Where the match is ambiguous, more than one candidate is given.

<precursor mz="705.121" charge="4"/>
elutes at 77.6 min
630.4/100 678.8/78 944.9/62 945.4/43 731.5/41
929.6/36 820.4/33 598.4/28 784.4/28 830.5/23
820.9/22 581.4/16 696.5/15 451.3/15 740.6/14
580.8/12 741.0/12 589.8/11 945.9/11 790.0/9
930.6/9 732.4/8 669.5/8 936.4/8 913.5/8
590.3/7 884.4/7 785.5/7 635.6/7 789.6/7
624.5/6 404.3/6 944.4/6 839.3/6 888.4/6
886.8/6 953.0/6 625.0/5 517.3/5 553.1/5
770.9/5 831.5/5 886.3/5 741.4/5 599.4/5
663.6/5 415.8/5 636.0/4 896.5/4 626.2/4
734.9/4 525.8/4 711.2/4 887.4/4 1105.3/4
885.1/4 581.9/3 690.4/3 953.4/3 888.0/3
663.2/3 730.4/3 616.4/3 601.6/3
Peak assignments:
ion	m/z
y1 +K[TMTpro]	451.3
y2 +F	598.4
y3 +W	784.4
y4 +E	913.5
y6^2+ +QH	589.8
y9^2+ +C[Carbamidomethyl]SD	770.9
y10^2+ +H	839.3
y12^2+ +PN	944.9
y14^3+ +VV	696.5
b1 +[TMTpro]-V	404.3
b2 +I	517.3
b3 +V	616.4
b4 +D	731.5
b5 +V	830.5
b6 +V	929.6
b12^2+	820.4
b13^2+ +Q	884.4
b14^2+ +H	953.0
b15^3+ +E	678.8
b16^3+ +W	741.0
b17^3+ +F	790.0
y2-NH3	581.4
y12^3+ or b9-H2O^2+	630.4
y2 M+1	599.4
b4 M+1	732.4
y3 M+1	785.5
b5 M+1	831.5
b6 M+1	930.6
Candidate sequences:
1) [TMTpro]-VIVDVVPNHC[Carbamidomethyl]SDQHEWFK[TMTpro] (confident)
Mods: a TMTpro tag on the N-terminus, carbamidomethylation on C10 and a TMTpro tag on K18
Calculated mass: 2816.4565 Da
Explained intensity: 70%
Protein: Alpha-glucosidase (KY5_2226, A0A291Q728)
Position in protein: 110-127
Organism: Streptomyces formicae
Observed mass: 2816.455 Da
Order not shown by the fragments: P7-N8, C10-D12

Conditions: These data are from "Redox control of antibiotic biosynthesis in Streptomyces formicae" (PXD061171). The biological source of the sample is Streptomyces formicae. Cleaved with trypsin. Acquired on Orbitrap Eclipse with CID. Fragment m/z values are accurate only to about 0.5.